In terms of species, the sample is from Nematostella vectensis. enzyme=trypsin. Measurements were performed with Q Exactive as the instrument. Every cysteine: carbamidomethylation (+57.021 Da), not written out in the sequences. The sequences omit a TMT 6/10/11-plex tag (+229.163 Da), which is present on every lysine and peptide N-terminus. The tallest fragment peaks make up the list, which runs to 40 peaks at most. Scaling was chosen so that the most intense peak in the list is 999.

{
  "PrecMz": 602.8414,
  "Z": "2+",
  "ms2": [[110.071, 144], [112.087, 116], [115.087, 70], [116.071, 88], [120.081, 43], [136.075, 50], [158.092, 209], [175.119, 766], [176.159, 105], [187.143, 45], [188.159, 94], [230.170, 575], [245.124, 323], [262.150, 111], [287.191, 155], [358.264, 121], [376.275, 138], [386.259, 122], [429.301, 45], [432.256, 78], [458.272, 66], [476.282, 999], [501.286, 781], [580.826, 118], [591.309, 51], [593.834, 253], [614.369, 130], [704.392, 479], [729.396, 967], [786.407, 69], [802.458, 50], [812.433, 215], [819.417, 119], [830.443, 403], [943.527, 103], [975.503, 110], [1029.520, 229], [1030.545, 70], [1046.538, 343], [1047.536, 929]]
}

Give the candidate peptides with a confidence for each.
GVDIDTISR
Conf.: near certain, 99%

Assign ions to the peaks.
112.087 (Imm-R-NH3), 158.092 (y1-NH3+), 175.119 (y1+), 230.170 (cleaved tag), 245.124 (y2-NH3+), 262.150 (y2+), 287.191 (b1+), 358.264 (a2+), 386.259 (b2+), 458.272 (y4-H2O+), 476.282 (y4+), 501.286 (b3+), 591.309 (y5+), 593.834 (prec-H2O++), 614.369 (b4+), 704.392 (y6+), 729.396 (b5+), 812.433 (b6-H2O+), 819.417 (y7+), 830.443 (b6+), 943.527 (b7+)

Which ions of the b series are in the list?
b1, b2, b3, b4, b5, b6 and b7.

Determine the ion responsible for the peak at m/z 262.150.
What appears at m/z 262.150 is y2+, namely the last 2 residues (SR), charge 1+.